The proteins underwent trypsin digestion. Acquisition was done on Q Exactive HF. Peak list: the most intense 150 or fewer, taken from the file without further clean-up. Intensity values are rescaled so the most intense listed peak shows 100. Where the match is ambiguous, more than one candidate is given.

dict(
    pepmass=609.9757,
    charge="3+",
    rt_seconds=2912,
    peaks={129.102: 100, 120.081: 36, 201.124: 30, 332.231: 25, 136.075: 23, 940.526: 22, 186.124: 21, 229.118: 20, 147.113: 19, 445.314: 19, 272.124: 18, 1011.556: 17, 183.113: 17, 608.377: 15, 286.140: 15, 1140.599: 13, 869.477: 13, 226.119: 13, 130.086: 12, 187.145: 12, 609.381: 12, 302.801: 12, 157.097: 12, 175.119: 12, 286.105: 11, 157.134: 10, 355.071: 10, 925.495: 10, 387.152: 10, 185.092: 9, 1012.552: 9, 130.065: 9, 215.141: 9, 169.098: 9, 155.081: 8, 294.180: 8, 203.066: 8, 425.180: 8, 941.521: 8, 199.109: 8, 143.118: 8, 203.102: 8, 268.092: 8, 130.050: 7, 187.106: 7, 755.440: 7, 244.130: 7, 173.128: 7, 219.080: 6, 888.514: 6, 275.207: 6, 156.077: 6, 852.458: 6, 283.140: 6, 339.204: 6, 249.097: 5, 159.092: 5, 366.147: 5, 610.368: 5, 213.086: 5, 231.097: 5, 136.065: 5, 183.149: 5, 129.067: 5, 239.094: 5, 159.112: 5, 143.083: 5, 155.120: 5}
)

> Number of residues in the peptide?
The peptide is 17 residues long.

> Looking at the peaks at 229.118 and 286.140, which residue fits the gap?
The interval measures 57.022 and matches glycine (G), residue mass 57.021.

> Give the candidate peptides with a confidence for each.
IDGVDSTEAANFYLGKK
Match probability: 99%

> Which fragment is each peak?
F immonium: 120.081
y1-18: 129.102
y1-17: 130.086
Y immonium: 136.075
y1: 147.113
a2: 201.124
b2: 229.118
DGV internal: 272.124
y2: 275.207
b3: 286.140
y3: 332.231
DGVD internal: 387.152
NFY internal: 425.180
y4: 445.314
y6: 755.440
y7-17: 852.458
y7: 869.477
y8: 940.526
y8 isotope: 941.521
y9: 1011.556
y9 isotope: 1012.552
y10: 1140.599

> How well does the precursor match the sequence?
Since the calculated m/z is 609.9756, the error works out to +0.1 ppm.